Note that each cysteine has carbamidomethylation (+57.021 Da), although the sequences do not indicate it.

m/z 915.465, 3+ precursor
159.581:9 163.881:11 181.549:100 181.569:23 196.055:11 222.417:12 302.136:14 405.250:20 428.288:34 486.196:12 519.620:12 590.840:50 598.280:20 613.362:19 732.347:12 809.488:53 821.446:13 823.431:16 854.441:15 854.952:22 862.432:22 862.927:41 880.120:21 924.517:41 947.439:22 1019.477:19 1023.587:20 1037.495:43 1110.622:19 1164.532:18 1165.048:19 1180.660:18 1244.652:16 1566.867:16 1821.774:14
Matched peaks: 302.136 -> int SVD | 405.250 -> y8(2+) | 428.288 -> y4 | 598.280 -> int PTVNGE | 613.362 -> y6 | 809.488 -> y8 | 854.441 -> y17(2+) | 924.517 -> y9 | 1019.477 -> b9-18 | 1023.587 -> y10 | 1037.495 -> b9 | 1110.622 -> y11
Top candidate: TEFTQGM(+15.99)ILPTVNGESVDPVGQPALK [0.90]
Explained intensity: 38%
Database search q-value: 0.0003
Protein: Activator of 90 kDa heat shock protein ATPase homolog 1 (Ahsa1, Q8BK64)
Taxon: Mus musculus
Order taken from the database: T1-L9, P10-E15, P19-V20, G21-Q22, P23-K26

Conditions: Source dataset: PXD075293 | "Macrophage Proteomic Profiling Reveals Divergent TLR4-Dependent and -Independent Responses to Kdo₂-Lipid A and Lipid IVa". Species: Mus musculus. Sample details: strain: immortalized bone-marrow-derived macrophages (iBMDM); material: cells; genotype: wild type; treatment: Pam3CSK4 priming then transfected Kdo2-lipid A (double stimulation); time: 6 h priming then 24 h transfection. The peptides come from proteins digested with trypsin. Instrument and fragmentation method: LTQ Orbitrap Elite, HCD.